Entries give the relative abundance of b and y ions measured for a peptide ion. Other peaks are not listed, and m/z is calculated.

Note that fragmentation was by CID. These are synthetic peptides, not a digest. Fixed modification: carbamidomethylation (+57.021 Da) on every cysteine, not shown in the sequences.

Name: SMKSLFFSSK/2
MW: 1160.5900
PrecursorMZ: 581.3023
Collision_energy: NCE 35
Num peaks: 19
219.080 30 b2
234.145 30 y2
321.177 106 y3
347.175 61 b3
434.207 91 b4
464.733 30 b8 2+
468.245 151 y4
472.266 954 y8 2+
508.250 15 b9 2+
537.786 182 y9 2+
547.291 121 b5
615.314 182 y5
694.359 76 b6
728.398 242 y6
815.430 999 y7
841.428 76 b7
928.460 45 b8
943.525 348 y8
1015.492 61 b9

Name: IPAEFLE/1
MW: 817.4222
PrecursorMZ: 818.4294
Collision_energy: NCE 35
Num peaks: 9
261.145 40 y2
282.181 20 b3
408.213 30 y3
411.224 210 b4
537.255 40 y4
558.292 999 b5
608.293 30 y5
671.376 739 b6
705.345 300 y6

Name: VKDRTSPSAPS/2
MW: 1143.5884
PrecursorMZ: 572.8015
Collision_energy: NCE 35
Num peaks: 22
203.103 480 y2
228.171 80 b2
274.140 40 y3
343.198 60 b3
344.193 20 b6 2+
361.172 30 y4
392.719 10 b7 2+
436.235 20 b8 2+
458.225 200 y5
459.220 50 y9 2+
471.754 420 b9 2+
499.299 40 b4
520.280 490 b10 2+
523.267 150 y10 2+
545.257 70 y6
600.346 40 b5
687.378 80 b6
784.431 30 b7
802.405 110 y8
871.463 50 b8
917.432 180 y9
942.500 999 b9

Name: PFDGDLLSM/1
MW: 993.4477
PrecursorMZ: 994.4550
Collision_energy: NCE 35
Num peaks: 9
360.155 280 b3
417.177 180 b4
532.204 999 b5
635.307 20 y6
645.288 410 b6
750.334 50 y7
758.372 799 b7
845.404 509 b8
897.402 10 y8

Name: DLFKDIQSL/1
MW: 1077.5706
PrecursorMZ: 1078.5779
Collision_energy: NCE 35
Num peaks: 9
376.187 90 b3
504.282 220 b4
619.309 539 b5
703.398 300 y6
732.393 999 b6
850.467 320 y7
860.451 749 b7
947.483 509 b8
963.551 280 y8

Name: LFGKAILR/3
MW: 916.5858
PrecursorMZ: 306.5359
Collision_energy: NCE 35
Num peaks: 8
236.666 10 y4 2+
261.160 100 b2
288.203 50 y2
300.713 20 y5 2+
329.224 589 y6 2+
401.287 20 y3
402.758 999 y7 2+
472.324 50 y4

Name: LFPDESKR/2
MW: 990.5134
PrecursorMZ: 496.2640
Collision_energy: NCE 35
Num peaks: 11
175.119 20 y1
260.148 10 y4 2+
261.160 100 b2
303.214 10 y2
366.188 999 y6 2+
390.246 10 y3
439.722 60 y7 2+
473.239 30 b4
519.289 30 y4
634.315 20 y5
731.368 559 y6

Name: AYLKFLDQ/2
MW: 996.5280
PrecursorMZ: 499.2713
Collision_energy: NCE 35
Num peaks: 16
147.076 40 y1
235.108 450 b2
262.103 350 y2
348.192 210 b3
368.723 30 b6 2+
375.187 30 y3
382.221 50 y6 2+
426.237 30 b7 2+
463.753 70 y7 2+
476.287 120 b4
522.256 120 y4
623.355 30 b5
650.351 440 y5
736.439 529 b6
763.435 999 y6
851.466 230 b7

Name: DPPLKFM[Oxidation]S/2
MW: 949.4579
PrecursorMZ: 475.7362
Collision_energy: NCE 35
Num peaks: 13
213.087 270 b2
253.085 10 y2
310.140 60 b3
369.696 729 y6 2+
400.154 100 y3
418.223 300 y7 2+
423.224 230 b4
528.249 60 y4
551.319 20 b5
641.333 80 y5
698.387 10 b6
738.385 999 y6
845.423 30 b7

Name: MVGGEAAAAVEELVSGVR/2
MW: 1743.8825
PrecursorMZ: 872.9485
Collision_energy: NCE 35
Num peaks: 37
274.187 20 y2
288.138 20 b3
331.209 210 y3
345.159 10 b4
418.241 470 y4
474.202 100 b5
517.309 370 y5
529.796 20 y10 2+
545.239 110 b6
565.314 20 y11 2+
600.833 30 y12 2+
616.276 220 b7
630.393 240 y6
636.351 40 y13 2+
687.313 360 b8
700.873 50 y14 2+
729.383 60 y15 2+
758.350 450 b9
759.436 509 y7
807.428 100 y17 2+
857.419 460 b10
888.479 829 y8
986.461 190 b11
987.547 799 y9
1058.584 999 y10
1115.504 130 b12
1129.621 829 y11
1200.658 470 y12
1228.588 290 b13
1271.695 270 y13
1327.656 360 b14
1400.738 30 y14
1414.688 290 b15
1457.759 20 y15
1471.710 20 b16
1514.781 70 y16
1570.778 200 b17

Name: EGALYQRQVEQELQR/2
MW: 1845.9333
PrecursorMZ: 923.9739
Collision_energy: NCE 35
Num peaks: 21
416.262 96 y3
545.304 24 y4
593.320 36 y9 2+
657.350 36 y10 2+
673.363 277 y5
716.347 24 b12 2+
738.881 36 y11 2+
795.423 24 y12 2+
802.405 108 y6
818.416 60 b7
830.942 36 y13 2+
859.453 999 y14 2+
901.474 132 y7
946.474 24 b8
1029.532 108 y8
1045.542 108 b9
1174.585 313 b10
1302.644 48 b11
1431.686 156 b12
1544.770 60 b13
1672.829 108 b14